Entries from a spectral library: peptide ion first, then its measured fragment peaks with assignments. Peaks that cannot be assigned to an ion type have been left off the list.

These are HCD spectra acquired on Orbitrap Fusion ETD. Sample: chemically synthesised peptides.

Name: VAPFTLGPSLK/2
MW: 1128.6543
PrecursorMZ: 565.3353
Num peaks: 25
120.080 4 F immonium
129.102 8 y1-H2O
130.086 3 y1-NH3
143.118 13 a2
147.113 8 y1
171.113 10 b2
217.134 24 internal PF-CO
242.149 1 y5-H2O++
245.128 17 internal PF
260.196 3 y2
316.166 1 internal APF
328.165 1 internal PFT-H2O
346.175 8 internal PFT
422.750 1 y8-H2O++
444.280 4 y4
459.259 1 internal PFTL
471.276 31 y9-H2O++
480.282 100 y9++
501.303 19 y5
515.804 6 y10++
614.387 12 y6
715.434 44 y7
844.488 1 y8-H2O
862.504 24 y8
959.555 27 y9
ID confidence: 99%

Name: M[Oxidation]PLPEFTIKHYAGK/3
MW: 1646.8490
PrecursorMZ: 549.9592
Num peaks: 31
102.055 3 E immonium
110.071 11 H immonium
120.081 25 F immonium
129.102 49 y1-H2O
130.086 8 y1-NH3
136.076 15 Y immonium
147.113 19 y1
181.097 9 b2-CH4SO
187.106 3 y2-NH3
204.134 9 y2
217.100 3 a2
245.095 14 b2
275.171 3 y3
294.182 8 b3-CH4SO
358.178 18 b3
520.279 3 b5-CH4SO
528.625 59 prec-CH4SO+++
532.802 11 y9++
543.953 12 prec-H2O+++
575.291 14 y5
597.313 3 y10++
597.823 3 y10++ isotope
636.840 10 y11-H2O++
645.846 100 y11++
693.372 6 y12-H2O++
702.395 16 y12++
703.388 24 y6
750.915 15 y13++
816.472 3 y7
917.510 6 y8
1064.579 3 y9
ID confidence: 99%

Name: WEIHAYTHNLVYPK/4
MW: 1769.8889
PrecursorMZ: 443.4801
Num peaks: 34
110.071 72 H immonium
129.102 41 y1-H2O
130.086 12 y1-NH3
136.076 53 Y immonium
147.113 29 y1
159.092 54 W immonium
226.154 22 y2-H2O
244.165 100 y2
316.129 5 b2
327.201 8 internal NLV
362.181 8 internal EIH-H2O
380.194 8 internal EIH
407.229 38 y3
435.748 8 y7++
439.223 13 prec-NH3++++
439.473 20 prec-NH3++++ isotope
448.234 15 y11+++
448.569 16 y11+++ isotope
485.930 5 y12+++
486.266 10 y8++
506.301 22 y4
519.746 4 b8++
528.943 8 y13+++
529.280 9 y13+++ isotope
568.248 36 b9-NH3++
576.763 11 b9++
603.317 16 y10++
619.388 11 y5
624.791 17 b10-NH3++
633.304 6 b10++
633.814 7 b10++ isotope
671.844 9 y11++
672.356 10 y11++ isotope
733.423 13 y6
ID confidence: 99%

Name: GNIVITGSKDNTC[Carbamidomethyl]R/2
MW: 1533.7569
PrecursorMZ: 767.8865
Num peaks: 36
172.072 32 b2
175.119 5 y1
185.164 1 internal IV-CO
213.160 5 internal IV
257.161 20 a3
285.155 89 b3
356.229 9 a4
367.199 5 b4-NH3
384.224 55 b4
388.184 4 internal GSKD
436.198 1 y3
469.208 1 y8++
469.315 6 a5
480.282 5 b5-NH3
497.310 10 b5
519.736 19 y9++
550.241 19 y4
567.268 2 y10-H2O++
576.277 31 y10++
581.331 2 b6-NH3
616.812 2 y11-H2O++
625.812 43 y11++
665.265 9 y5
682.355 14 y12++
682.847 7 y12++ isotope
742.402 2 b8
758.881 17 prec-H2O++
759.374 21 prec-NH3++
793.365 10 y6
880.397 12 y7
937.415 58 y8
985.531 4 b10
1038.462 100 y9
1134.528 6 y10-NH3
1151.547 75 y10
1250.615 22 y11
ID confidence: 99%